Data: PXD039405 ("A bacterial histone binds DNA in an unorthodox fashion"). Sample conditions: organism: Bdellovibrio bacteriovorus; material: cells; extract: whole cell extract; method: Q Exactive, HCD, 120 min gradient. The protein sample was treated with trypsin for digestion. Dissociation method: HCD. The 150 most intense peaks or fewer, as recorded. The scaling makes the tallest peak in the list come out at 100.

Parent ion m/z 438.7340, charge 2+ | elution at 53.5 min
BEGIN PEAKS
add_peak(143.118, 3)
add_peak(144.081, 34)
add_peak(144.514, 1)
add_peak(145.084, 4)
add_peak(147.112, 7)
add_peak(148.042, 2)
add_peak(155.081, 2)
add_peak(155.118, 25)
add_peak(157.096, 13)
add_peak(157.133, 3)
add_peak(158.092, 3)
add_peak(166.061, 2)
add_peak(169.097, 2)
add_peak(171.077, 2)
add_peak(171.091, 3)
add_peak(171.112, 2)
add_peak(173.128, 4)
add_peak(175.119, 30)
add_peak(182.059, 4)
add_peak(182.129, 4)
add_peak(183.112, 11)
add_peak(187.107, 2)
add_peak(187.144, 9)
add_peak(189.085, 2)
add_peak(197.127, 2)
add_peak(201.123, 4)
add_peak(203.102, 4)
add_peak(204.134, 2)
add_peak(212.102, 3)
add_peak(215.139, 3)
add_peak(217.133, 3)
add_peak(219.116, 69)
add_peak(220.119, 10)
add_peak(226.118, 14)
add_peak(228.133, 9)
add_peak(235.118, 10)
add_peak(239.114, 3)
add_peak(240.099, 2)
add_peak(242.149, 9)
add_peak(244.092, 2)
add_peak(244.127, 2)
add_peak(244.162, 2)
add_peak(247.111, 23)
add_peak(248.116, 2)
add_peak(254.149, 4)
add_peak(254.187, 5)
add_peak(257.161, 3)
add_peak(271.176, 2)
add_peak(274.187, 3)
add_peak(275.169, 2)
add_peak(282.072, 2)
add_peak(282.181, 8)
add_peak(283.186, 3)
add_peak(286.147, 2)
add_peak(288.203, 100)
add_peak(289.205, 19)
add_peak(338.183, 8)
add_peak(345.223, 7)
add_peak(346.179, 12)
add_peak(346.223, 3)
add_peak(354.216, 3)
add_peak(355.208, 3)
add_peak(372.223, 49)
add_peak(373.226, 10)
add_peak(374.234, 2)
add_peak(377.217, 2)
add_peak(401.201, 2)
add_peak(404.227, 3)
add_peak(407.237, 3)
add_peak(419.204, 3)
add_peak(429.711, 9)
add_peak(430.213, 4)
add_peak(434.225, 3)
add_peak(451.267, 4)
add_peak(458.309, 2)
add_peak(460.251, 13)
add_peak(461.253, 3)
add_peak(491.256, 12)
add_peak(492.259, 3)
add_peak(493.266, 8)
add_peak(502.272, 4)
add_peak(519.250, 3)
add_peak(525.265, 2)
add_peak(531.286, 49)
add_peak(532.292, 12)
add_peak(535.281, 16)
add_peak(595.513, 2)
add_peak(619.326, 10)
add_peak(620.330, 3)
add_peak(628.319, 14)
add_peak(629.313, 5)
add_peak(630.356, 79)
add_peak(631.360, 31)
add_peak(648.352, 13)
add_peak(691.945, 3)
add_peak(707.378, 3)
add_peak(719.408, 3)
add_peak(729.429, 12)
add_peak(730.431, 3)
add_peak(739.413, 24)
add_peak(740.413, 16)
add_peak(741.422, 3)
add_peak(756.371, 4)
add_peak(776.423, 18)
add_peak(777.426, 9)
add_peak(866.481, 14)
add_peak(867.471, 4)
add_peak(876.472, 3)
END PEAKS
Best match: M[Oxidation]VVAGDLR
How sure: 0.99
PTMs: oxidation on M1; Share of listed intensity explained: 49%; Cleavages seen: 6 of 7; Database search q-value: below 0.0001; Precursor neutral mass: 875.453 Da
Interpreted peaks: {"288.203": "y2", "630.356": "y6", "219.116": "a2", "531.286": "y5", "631.360": "y6 isotope", "175.119": "y1", "247.111": "b2", "289.205": "y2 isotope", "460.251": "y4", "346.179": "b3", "729.429": "y7", "532.292": "y5 isotope", "183.112": "b2-CH4SO", "220.119": "a2 isotope", "228.133": "internal-VAG", "282.181": "b3-CH4SO", "143.118": "internal-VA-CO", "158.092": "y1-NH3", "730.431": "y7 isotope", "461.253": "y4 isotope", "283.186": "b3-CH4SO isotope", "171.112": "internal-VA", "248.116": "b2 isotope", "244.092": "internal-AGD", "525.265": "b6-CH4SO", "271.176": "y2-NH3"}